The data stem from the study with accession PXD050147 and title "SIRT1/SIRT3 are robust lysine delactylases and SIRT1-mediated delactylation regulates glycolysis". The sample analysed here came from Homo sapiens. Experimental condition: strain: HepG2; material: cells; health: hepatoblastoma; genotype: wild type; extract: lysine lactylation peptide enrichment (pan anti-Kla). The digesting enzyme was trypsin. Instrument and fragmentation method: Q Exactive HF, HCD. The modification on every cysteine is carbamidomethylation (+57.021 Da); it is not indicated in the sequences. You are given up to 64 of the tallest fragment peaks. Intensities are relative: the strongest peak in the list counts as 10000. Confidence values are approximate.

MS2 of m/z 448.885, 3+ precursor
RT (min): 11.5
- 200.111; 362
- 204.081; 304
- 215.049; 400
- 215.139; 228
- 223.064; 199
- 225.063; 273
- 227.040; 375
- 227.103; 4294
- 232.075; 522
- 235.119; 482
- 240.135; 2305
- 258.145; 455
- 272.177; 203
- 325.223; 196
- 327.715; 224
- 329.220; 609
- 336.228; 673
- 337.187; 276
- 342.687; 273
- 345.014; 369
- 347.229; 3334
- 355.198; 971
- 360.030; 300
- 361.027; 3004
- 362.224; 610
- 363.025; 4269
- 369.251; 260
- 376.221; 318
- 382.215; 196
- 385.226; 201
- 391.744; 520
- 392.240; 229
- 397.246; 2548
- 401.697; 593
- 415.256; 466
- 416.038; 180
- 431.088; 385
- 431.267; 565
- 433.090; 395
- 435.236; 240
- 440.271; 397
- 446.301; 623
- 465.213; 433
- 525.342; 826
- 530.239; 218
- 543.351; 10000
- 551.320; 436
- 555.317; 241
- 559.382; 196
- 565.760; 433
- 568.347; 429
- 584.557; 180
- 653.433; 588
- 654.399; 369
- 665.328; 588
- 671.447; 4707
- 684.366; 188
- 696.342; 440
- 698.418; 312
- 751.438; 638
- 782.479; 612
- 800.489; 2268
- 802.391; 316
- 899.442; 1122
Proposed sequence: TIACPHK[Lactyl]GCTK, 0.40
Precursor neutral mass: 1343.633 Da
Explained peaks: 899.442 [y7] | 401.697 [y6^2] | 665.328 [y5] | 465.213 [y4] | 565.760 [y9^2] | 802.391 [y6] | 215.139 [b2] | 530.239 [y8^2]